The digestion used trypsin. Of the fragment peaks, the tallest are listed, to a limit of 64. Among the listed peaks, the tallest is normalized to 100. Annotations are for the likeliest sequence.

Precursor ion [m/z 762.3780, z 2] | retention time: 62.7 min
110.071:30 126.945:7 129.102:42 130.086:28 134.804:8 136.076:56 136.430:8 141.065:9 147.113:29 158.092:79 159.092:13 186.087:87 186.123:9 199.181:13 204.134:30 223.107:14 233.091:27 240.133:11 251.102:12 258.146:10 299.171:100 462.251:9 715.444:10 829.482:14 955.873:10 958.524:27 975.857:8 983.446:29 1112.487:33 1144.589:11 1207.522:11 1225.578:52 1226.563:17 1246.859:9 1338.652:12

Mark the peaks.
m/z 147.113: y1+ +K
m/z 204.134: y2+ +G
m/z 715.444: y6+
m/z 829.482: y7+ +N
m/z 958.524: y8+ +E
m/z 1144.589: y9+ +W
m/z 251.102: b2+ +YS
m/z 1207.522: b9+
m/z 129.102: y1-H2O+
m/z 130.086: y1-NH3+
m/z 186.123: y2-H2O+
m/z 233.091: b2-H2O+
m/z 223.107: a2+
m/z 136.076: immonium Y
m/z 159.092: immonium W

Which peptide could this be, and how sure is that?
YSEWENLRELGK - 0.99

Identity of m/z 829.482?
The peak at m/z 829.482 comes from y7+, that is, the last 7 residues (NLRELGK), charge 1+.

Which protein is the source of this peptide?
Iron-sulfur cluster-binding protein (DD776_01115, A0A438W3E0, Helicobacter pylori), residues 46 to 57 (not unique: other genes encoding it, 36).

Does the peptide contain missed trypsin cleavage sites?
Yes, 1; the enzyme did not cut after R8.

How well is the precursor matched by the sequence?
The calculated m/z equals 762.3781; accordingly, the error equals -0.1 ppm.